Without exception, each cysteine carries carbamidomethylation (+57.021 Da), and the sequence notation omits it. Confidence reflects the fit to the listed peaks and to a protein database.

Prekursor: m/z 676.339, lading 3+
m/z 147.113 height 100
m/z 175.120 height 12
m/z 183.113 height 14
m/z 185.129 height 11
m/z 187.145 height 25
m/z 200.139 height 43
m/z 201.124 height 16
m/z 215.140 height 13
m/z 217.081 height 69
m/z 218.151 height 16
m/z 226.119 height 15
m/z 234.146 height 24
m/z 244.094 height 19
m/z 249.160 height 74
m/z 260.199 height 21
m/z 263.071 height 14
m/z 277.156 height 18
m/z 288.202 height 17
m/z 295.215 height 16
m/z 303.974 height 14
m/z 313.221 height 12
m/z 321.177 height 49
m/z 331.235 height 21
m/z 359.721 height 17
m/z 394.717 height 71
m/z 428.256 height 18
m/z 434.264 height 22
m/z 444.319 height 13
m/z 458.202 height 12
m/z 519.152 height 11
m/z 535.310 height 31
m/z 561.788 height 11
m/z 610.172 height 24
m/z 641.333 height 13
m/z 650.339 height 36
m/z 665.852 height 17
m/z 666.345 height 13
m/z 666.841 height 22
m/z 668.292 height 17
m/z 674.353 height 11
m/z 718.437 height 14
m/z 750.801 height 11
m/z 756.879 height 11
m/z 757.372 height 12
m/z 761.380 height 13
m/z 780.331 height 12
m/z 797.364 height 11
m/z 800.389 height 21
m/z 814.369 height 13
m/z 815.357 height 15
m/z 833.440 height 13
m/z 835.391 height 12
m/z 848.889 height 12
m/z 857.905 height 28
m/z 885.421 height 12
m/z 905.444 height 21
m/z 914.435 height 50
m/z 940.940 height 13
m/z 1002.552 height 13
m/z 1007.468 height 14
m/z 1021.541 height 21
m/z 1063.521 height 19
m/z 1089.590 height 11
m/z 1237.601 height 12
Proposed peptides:
1) AKLDSFQDTGMDHHALLK, very strong, 99%
Intensity explained: 37% | Bond coverage: 13 of 17 | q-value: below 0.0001 | Source protein: Nucleobindin 2 (NUCB2, F6Q8A8) | Residues the ladder does not order: A1-K2, F6-Q7, M11-D12
Assignments:
y1: 147.113
b2-17: 183.113
y3^2+: 187.145
b2: 200.139
y2: 260.199
b3-18: 295.215
b3: 313.221
y6^2+: 359.721
b4: 428.256
y4: 444.319
y10^2+: 561.788
y6: 718.437
y13^2+: 756.879
y14^2+: 800.389
y15-18^2+: 848.889
y15^2+: 857.905
b8: 905.444
y16^2+: 914.435
b17^2+: 940.940
y9: 1021.541
b10: 1063.521
y11: 1237.601

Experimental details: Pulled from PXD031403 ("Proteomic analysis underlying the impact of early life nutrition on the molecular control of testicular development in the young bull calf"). Sample source (organism): Bos taurus. Recorded for this sample: material: testes parenchyma. The proteins were cleaved with trypsin. How were the spectra acquired? On Q Exactive, using HCD.